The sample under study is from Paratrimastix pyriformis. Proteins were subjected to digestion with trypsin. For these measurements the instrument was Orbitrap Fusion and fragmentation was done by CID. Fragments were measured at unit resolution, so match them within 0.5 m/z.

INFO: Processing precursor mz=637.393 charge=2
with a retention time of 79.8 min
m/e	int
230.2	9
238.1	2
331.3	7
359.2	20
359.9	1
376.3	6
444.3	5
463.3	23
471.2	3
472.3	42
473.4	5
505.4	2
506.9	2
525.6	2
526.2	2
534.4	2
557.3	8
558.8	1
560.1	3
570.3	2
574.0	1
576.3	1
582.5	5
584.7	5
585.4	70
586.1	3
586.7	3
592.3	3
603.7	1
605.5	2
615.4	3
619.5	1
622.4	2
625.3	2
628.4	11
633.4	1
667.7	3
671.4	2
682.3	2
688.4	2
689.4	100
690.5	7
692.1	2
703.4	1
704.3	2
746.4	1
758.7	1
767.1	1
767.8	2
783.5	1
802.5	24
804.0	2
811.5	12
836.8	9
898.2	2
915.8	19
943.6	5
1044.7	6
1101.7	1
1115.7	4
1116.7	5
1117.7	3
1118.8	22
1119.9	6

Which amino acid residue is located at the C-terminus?
Lysine, symbol K.

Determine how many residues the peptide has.
The peptide has 7 residues.

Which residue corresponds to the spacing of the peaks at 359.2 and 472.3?
The step is 113.1; leucine or isoleucine (L/I) has residue mass 113.1 and matches it.

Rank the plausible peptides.
1. [+229.1629]-EIIPESK[+229.1629] [secure, 99%]

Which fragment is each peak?
a1 = 331.3 | b1 = 359.2 | y1 = 376.3 | a2 = 444.3 | y2 = 463.3 | b2 = 472.3 | b2 13C = 473.4 | a3 = 557.3 | b3 = 585.4 | y3 = 592.3 | precursor-H2O 2+ = 628.4 | y4 = 689.4 | y4 13C = 690.5 | y5 = 802.5 | b5 = 811.5

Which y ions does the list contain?
y1, y2, y3, y4 and y5.

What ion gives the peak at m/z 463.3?
At m/z 463.3: y2, corresponding to the last 2 residues (SK), charge 1+.